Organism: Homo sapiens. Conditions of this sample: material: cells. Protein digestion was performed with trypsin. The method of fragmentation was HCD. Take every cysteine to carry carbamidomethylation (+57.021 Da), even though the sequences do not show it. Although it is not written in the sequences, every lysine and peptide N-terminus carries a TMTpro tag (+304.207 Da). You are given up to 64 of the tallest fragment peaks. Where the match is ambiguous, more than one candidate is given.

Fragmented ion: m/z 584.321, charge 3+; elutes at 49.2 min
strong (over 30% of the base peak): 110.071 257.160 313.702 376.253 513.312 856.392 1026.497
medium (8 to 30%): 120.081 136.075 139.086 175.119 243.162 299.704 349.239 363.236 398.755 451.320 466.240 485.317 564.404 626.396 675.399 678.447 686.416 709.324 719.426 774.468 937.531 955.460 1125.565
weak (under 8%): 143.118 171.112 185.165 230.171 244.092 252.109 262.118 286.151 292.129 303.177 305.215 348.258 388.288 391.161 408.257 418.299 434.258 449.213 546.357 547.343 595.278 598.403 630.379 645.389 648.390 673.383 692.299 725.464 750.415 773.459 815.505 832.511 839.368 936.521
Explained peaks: y1 = 175.119 | y2 = 303.177 | y3 = 466.240 | y4 = 595.278 | y5 = 709.324 | y6 = 856.392 | y7 = 955.460 | y8 = 1026.497 | y9 = 1125.565 | b1 = 376.253 | b2 = 513.312 | b2^2 = 257.160 | b3 = 626.396 | b3^2 = 313.702 | b4 = 725.464 | b4^2 = 363.236 | b5^2 = 398.755 | y2-NH3 = 286.151 | y3-NH3 = 449.213 | y5-NH3 = 692.299 | y6-NH3 = 839.368 | a1 = 348.258 | a2 = 485.317 | a3 = 598.403 | internal VA-CO = 143.118 | internal VA = 171.112 | internal NE = 244.092 | internal FN = 262.118 | internal YQ = 292.129 | internal FNE = 391.161 | immonium H = 110.071 | immonium F = 120.081 | immonium Y = 136.075 | tag ion = 305.215
Putative peptide: AHLVAVFNEYQR 0.99
Monoisotopic mass: 1749.9487 Da; Intensity explained: 72%; Order not shown by the fragments: none